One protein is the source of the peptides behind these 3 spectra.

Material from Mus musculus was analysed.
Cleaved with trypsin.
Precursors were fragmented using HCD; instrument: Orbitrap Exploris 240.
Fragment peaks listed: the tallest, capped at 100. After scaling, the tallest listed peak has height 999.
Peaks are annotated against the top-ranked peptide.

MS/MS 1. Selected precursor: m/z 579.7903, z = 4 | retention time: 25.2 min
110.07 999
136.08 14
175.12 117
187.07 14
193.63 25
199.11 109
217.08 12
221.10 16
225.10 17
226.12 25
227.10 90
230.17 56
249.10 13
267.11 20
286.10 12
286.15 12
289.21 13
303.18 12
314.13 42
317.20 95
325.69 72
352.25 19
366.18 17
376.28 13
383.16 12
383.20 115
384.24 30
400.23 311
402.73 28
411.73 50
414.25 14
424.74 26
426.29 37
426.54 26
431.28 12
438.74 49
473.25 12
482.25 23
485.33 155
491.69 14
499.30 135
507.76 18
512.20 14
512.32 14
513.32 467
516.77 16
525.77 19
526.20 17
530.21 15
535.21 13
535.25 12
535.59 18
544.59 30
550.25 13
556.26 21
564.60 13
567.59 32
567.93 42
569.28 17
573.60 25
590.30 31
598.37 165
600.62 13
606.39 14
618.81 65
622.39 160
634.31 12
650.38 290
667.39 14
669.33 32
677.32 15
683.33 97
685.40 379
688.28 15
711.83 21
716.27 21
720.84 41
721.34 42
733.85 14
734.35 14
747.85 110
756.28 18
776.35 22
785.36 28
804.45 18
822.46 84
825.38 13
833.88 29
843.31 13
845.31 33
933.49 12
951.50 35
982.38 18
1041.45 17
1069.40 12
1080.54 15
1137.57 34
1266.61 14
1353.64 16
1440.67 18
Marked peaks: 175.12 y1; 303.18 y2; 400.23 y3; 499.30 y4; 598.37 y5; 685.40 y6; 822.46 y7; 411.73 y7²⁺; 951.50 y8; 1080.54 y9; 1137.57 y10; 569.28 y10²⁺; 1266.61 y11; 1353.64 y12; 677.32 y12²⁺; 1440.67 y13; 720.84 y13²⁺; 785.36 y14²⁺; 833.88 y15²⁺; 556.26 y15³⁺; 317.20 b1; 414.25 b2; 513.32 b3; 650.38 b4; 325.69 b4²⁺; 438.74 b6²⁺; 482.25 b7²⁺; 525.77 b8²⁺; 590.30 b9²⁺; 618.81 b10²⁺; 683.33 b11²⁺; 747.85 b12²⁺; 544.59 b13³⁺; 573.60 b14³⁺; 286.15 y2-NH3; 383.20 y3-NH3; 667.39 y6-H2O; 804.45 y7-H2O; 402.73 y7-H2O²⁺; 933.49 y8-H2O; 711.83 y13-H2O²⁺; 776.35 y14-H2O²⁺; 473.25 b7-H2O²⁺; 516.77 b8-H2O²⁺; 289.21 a1; 485.33 a3; 622.39 a4; 187.07 internal EG; 199.11 internal PE-CO; 217.08 internal ES; 225.10 internal HS; 226.12 internal PQ; 227.10 internal PE; 249.10 internal EH-H2O; 267.11 internal EH; 314.13 internal PES; 530.21 internal PESSE; 110.07 imm(H); 230.17 tag ion; 721.34 y13²⁺ iso1
Putative peptide: [+229.1629]-SPVHPESSEGEEHSVVPQR (very strong, 99%)

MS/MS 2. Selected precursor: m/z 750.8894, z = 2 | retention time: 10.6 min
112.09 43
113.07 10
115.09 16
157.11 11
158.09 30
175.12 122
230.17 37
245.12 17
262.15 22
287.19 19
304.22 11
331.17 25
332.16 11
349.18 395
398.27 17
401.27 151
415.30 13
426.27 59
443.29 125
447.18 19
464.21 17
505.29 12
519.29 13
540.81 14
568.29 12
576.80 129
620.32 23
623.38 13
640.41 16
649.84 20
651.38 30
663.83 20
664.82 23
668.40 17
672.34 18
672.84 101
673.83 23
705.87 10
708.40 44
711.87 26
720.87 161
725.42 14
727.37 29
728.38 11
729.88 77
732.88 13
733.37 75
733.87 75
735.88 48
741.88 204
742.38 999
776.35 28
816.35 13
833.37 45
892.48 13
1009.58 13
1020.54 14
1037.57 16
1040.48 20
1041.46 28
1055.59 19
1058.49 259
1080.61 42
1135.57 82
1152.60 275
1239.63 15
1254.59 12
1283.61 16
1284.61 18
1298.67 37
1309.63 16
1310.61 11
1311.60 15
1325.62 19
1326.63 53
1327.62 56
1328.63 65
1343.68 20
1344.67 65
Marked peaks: 175.12 y1; 262.15 y2; 349.18 y3; 464.21 y4; 776.35 y7; 833.37 y8; 1058.49 y10; 287.19 b1; 443.29 b2; 668.40 b4; 725.42 b5; 1037.57 b8; 519.29 b8²⁺; 1152.60 b9; 576.80 b9²⁺; 1239.63 b10; 620.32 b10²⁺; 663.83 b11²⁺; 157.11 y1-H2O; 158.09 y1-NH3; 245.12 y2-NH3; 331.17 y3-H2O; 332.16 y3-NH3; 447.18 y4-NH3; 816.35 y8-NH3; 1040.48 y10-H2O; 1041.46 y10-NH3; 426.27 b2-NH3; 651.38 b4-NH3; 708.40 b5-NH3; 892.48 b7-NH3; 1020.54 b8-NH3; 1135.57 b9-NH3; 568.29 b9-NH3²⁺; 1309.63 b11-NH3; 415.30 a2; 640.41 a4; 1009.58 a8; 741.88 p-H2O²⁺; 742.38 p-NH3²⁺; 112.09 imm(R-NH3); 230.17 tag ion
Putative peptide: [+229.1629]-GRPQGPSQDSSR (very strong, 99%)

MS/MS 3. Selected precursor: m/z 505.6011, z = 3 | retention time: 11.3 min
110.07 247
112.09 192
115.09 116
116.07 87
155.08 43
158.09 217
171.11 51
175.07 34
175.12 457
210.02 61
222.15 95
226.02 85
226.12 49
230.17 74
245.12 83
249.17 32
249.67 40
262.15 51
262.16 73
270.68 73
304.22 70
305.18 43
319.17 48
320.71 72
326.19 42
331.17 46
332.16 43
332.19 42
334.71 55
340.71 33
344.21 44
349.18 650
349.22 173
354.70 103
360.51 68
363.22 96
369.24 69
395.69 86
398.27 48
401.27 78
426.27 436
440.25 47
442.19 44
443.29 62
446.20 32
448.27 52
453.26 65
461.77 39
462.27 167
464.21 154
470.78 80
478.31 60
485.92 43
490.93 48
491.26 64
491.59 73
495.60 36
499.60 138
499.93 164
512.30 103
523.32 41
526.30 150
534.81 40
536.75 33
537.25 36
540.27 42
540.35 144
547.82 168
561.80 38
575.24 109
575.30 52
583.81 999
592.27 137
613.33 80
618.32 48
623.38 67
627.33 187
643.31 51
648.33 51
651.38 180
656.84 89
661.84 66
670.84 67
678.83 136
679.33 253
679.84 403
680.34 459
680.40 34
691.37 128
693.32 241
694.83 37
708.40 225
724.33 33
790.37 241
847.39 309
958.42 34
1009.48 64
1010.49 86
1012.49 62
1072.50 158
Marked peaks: 175.12 y1; 262.15 y2; 349.18 y3; 464.21 y4; 592.27 y5; 693.32 y6; 790.37 y7; 395.69 y7²⁺; 847.39 y8; 1072.50 y10; 536.75 y10²⁺; 443.29 b2; 222.15 b2²⁺; 540.35 b3; 270.68 b3²⁺; 334.71 b4²⁺; 363.22 b5²⁺; 462.27 b7²⁺; 526.30 b8²⁺; 583.81 b9²⁺; 627.33 b10²⁺; 670.84 b11²⁺; 158.09 y1-NH3; 245.12 y2-NH3; 331.17 y3-H2O; 332.16 y3-NH3; 446.20 y4-H2O; 575.24 y5-NH3; 958.42 y9-NH3; 426.27 b2-NH3; 523.32 b3-NH3; 262.16 b3-NH3²⁺; 651.38 b4-NH3; 326.19 b4-NH3²⁺; 708.40 b5-NH3; 354.70 b5-NH3²⁺; 453.26 b7-H2O²⁺; 575.30 b9-NH3²⁺; 618.32 b10-H2O²⁺; 661.84 b11-H2O²⁺; 499.60 p-H2O³⁺; 499.93 p-NH3³⁺; 155.08 internal GP; 175.07 internal SS; 226.12 internal PQ; 442.19 internal PTQD; 112.09 imm(R-NH3); 230.17 tag ion; 537.25 y10²⁺ iso1
Putative peptide: [+229.1629]-GRPQGPTQDSSR (very strong, 99%)

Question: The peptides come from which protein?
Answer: Filaggrin-2 (Flg2, Q2VIS4).